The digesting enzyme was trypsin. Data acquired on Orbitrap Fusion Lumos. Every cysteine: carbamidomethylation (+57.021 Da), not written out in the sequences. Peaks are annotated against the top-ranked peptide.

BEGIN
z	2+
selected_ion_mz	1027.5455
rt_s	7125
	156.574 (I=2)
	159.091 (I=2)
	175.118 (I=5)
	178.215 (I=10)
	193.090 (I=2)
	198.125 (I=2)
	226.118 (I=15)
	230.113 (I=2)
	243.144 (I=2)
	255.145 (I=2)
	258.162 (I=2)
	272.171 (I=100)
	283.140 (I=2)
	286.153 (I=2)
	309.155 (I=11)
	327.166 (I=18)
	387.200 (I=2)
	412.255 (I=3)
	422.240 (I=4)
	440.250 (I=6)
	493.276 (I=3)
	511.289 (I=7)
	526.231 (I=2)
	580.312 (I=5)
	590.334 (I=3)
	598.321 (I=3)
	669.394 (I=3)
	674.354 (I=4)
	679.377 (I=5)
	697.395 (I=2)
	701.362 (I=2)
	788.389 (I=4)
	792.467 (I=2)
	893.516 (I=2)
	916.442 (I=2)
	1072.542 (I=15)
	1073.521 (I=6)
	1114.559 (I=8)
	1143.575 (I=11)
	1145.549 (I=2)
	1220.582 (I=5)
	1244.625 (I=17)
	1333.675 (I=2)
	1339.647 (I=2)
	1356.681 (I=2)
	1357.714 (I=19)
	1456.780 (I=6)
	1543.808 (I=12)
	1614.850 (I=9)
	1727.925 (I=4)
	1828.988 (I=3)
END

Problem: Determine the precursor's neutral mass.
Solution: (m/z − 1.00728) × 2 = 2053.076 Da.

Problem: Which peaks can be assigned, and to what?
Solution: y1 +R at 175.12 | y2 +P at 272.17 | y3 +D at 387.20 | y6 +SLN at 701.36 | y7 +S at 788.39 | y8 +Q at 916.44 | y10 +GV at 1072.54 | y11 +A at 1143.58 | y12 +T at 1244.63 | y13 +L at 1357.71 | y14 +V at 1456.78 | y15 +S at 1543.81 | y16 +A at 1614.85 | y17 +L at 1727.93 | y18 +T at 1828.99 | b2 +PQ at 226.12 | b3 +T at 327.17 | b4 +L at 440.25 | b5 +A at 511.29 | b6 +S at 598.32 | b7 +V at 697.40 | y2-NH3 at 255.15 | b3-H2O at 309.16 | b4-H2O at 422.24 | b5-H2O at 493.28 | b6-H2O at 580.31 | b7-H2O at 679.38 | b8-H2O at 792.47 | b9-H2O at 893.52 | a2 at 198.13 | a4 at 412.26 | a7 at 669.39 | int(QT) at 230.11

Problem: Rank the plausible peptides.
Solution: PQTLASVLTAGVQSSLNDPR
Confidence in the match: 0.99

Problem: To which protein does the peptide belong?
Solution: Retinol-binding protein 3 (RBP3, P10745), residues 67 to 86.